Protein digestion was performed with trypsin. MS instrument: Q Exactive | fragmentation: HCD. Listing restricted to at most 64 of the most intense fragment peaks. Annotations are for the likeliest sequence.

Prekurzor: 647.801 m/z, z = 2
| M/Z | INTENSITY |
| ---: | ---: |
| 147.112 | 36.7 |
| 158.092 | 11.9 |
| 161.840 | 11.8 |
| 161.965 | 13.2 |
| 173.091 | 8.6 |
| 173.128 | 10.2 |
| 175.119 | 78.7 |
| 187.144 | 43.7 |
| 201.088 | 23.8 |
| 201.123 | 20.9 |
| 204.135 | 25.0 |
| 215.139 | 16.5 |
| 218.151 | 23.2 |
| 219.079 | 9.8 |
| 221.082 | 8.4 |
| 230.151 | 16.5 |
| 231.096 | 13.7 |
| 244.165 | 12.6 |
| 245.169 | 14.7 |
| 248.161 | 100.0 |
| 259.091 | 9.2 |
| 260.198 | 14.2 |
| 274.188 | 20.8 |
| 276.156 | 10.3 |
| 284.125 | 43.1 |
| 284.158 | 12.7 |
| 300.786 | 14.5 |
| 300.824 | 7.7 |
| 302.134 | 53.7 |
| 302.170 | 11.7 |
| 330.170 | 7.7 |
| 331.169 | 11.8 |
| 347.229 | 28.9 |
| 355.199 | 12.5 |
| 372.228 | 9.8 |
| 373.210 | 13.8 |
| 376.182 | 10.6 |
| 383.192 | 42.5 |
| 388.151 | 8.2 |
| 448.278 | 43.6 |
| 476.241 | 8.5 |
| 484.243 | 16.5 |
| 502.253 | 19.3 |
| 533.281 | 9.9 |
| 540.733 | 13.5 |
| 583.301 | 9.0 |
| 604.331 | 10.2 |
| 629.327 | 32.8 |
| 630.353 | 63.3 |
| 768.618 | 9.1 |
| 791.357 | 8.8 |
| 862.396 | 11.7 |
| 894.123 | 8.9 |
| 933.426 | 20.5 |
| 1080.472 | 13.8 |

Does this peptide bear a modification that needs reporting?
Yes, the peptide carries oxidation on M3.

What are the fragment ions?
- y1, 147.112
- a2, 187.144
- y2, 204.135
- b2, 215.139
- y3-NH3, 302.134
- y4, 376.182
- y11++, 540.733
- y8, 791.357
- y9, 862.396
- y10, 933.426
- y11, 1080.472

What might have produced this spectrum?
TLM(+15.99)AAGDKDGDGK
Assignment confidence: 0.99

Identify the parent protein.
Parvalbumin alpha (Pvalb, P02625), residues 85 to 97.

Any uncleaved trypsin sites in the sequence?
Missed sites: 1, after K8.